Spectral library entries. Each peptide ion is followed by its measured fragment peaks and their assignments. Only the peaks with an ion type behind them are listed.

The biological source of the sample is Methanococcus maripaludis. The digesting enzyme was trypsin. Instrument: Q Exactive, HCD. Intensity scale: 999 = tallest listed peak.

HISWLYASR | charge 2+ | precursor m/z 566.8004
[86.097, 730] = immonium L/I
[110.072, 788] = immonium H
[112.088, 60] = immonium R-NH3
[136.076, 264] = immonium Y
[158.093, 56] = y1-NH3
[173.129, 61] = int IS-CO
[175.119, 335] = y1
[201.124, 64] = int IS
[223.156, 999] = a2
[251.151, 368] = b2
[274.120, 43] = int SW
[387.203, 45] = int ISW
[496.253, 49] = y4
[557.793, 45] = prec-H2O++
[609.338, 49] = y5
[795.416, 87] = y6
[882.449, 875] = y7
[995.533, 210] = y8
How sure: almost certain, 99%

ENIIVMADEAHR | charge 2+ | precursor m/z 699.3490
[102.056, 45] = a1
[110.072, 170] = immonium H
[158.093, 33] = y1-NH3
[175.120, 376] = y1
[185.165, 82] = int IV-CO
[199.181, 75] = int II-CO
[200.140, 67] = int NI-CO
[213.160, 55] = int IV
[216.099, 76] = a2
[226.083, 330] = b2-H2O
[227.067, 43] = b2-NH3
[227.176, 61] = int II
[228.135, 63] = int NI
[244.094, 946] = b2
[329.183, 91] = a3
[339.167, 258] = b3-H2O
[341.219, 34] = int NII
[357.178, 608] = b3
[383.216, 90] = y3
[452.253, 88] = b4-H2O
[464.722, 31] = y8++
[470.263, 134] = b4
[512.259, 281] = y4
[627.286, 149] = y5
[829.364, 815] = y7
[911.412, 37] = y8-NH3
[928.433, 999] = y8
[1041.517, 557] = y9
[1154.601, 79] = y10
How sure: almost certain, 99%